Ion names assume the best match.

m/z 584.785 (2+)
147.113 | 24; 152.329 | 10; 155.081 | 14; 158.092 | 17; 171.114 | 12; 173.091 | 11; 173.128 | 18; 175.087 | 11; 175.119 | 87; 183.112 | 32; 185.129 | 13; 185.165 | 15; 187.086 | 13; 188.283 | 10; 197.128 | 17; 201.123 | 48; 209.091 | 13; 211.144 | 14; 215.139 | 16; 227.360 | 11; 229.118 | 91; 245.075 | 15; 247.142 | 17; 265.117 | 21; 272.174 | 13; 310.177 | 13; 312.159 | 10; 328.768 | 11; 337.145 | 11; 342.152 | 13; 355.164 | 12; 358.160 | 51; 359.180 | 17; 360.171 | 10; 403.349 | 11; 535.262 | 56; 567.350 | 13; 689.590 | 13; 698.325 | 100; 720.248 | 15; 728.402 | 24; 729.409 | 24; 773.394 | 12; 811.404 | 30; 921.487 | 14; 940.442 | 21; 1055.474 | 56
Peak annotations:
175.119: y1 +R
535.262: y4 +GTW[Oxidation]
698.325: y5 +Y
811.404: y6 +L
940.442: y7 +E
1055.474: y8 +D
229.118: b2 +LD
358.160: b3 +E
158.092: y1-NH3
359.180: y2-H2O
201.123: a2
245.075: int DE
Proposed peptides:
1) LDELYGTW[Oxidation]R (0.75)
2) something unlisted (0.25)

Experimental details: Organism(s): Homo sapiens. The sample: material: cells; extract: streptavidin pull-down of biotinylated proteins. Cleaved with trypsin. The spectra were recorded on Q Exactive HF. Fragment peaks have been charge-reduced to 1+ wherever their charge could be determined.